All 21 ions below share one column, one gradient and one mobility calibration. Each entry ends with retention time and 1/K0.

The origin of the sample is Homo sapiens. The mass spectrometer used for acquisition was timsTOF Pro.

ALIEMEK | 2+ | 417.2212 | 35.9 min | 0.770
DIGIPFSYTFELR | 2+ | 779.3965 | 96.6 min | 1.042
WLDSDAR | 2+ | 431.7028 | 29.4 min | 0.798
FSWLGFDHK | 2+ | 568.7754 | 59.7 min | 0.919
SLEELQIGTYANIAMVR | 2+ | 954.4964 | 83.6 min | 1.125
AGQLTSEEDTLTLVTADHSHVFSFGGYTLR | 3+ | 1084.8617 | 83.8 min | 1.154
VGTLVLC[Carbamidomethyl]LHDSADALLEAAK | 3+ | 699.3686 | 85.2 min | 0.967
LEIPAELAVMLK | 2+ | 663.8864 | 93.0 min | 0.958
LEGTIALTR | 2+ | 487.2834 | 40.9 min | 0.842
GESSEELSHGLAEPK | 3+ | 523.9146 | 31.7 min | 0.832
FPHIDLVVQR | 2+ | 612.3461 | 57.8 min | 0.927
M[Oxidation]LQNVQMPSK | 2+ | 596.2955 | 33.0 min | 0.892
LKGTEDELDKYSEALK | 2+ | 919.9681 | 45.2 min | 1.109
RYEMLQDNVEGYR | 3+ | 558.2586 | 42.9 min | 0.824
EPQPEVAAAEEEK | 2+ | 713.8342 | 31.3 min | 0.972
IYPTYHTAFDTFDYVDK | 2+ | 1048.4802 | 69.7 min | 1.213
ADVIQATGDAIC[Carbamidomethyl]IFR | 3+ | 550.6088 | 79.1 min | 0.850
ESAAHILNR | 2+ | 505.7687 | 22.0 min | 0.857
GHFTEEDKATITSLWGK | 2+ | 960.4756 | 51.8 min | 1.148
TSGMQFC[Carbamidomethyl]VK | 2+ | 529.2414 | 36.9 min | 0.842
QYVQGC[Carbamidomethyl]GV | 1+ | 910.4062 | 32.0 min | 1.093